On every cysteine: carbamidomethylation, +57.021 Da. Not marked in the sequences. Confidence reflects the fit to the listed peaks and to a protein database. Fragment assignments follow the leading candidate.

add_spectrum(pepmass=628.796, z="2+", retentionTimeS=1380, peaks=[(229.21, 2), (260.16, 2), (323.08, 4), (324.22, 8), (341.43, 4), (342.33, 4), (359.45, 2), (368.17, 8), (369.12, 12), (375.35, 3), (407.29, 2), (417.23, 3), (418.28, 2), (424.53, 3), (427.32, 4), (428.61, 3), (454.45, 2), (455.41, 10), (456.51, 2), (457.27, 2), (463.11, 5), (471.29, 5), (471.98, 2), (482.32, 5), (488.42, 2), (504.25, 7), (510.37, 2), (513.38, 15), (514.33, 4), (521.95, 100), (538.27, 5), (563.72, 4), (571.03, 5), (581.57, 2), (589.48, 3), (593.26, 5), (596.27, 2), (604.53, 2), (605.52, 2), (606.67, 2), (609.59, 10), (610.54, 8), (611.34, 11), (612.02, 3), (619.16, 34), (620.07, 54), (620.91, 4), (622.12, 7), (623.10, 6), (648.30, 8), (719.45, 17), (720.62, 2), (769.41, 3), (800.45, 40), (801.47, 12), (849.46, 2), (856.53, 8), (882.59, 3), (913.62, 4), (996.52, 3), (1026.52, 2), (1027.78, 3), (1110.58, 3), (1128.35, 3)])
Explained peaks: 375.35: y3, 488.42: y4, 648.30: y5, 719.45: y6, 856.53: y7, 521.95: y8(2+), 538.27: b4, 609.59: b5, 769.41: b6, 882.59: b7, 996.52: b8, 1110.58: b9, 471.29: y4-17, 510.37: a4, 620.07: parent-18(2+), 720.62: y6 iso1
Top hit: VDWHACLNNK
Certainty: very strong, 99%
Modifications: only the fixed ones
Molecular formula: C54H81N17O16S
Monoisotopic mass: 1255.5768 Da
Matched intensity: 45%
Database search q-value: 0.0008
Stretches of unproven order: V1-D2

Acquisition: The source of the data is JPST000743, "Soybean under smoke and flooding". Sample details: organism: Glycine max. Proteolysis was carried out with trypsin. MS/MS acquired on LTQ Orbitrap. MS2 resolution: low (0.5 m/z tolerance).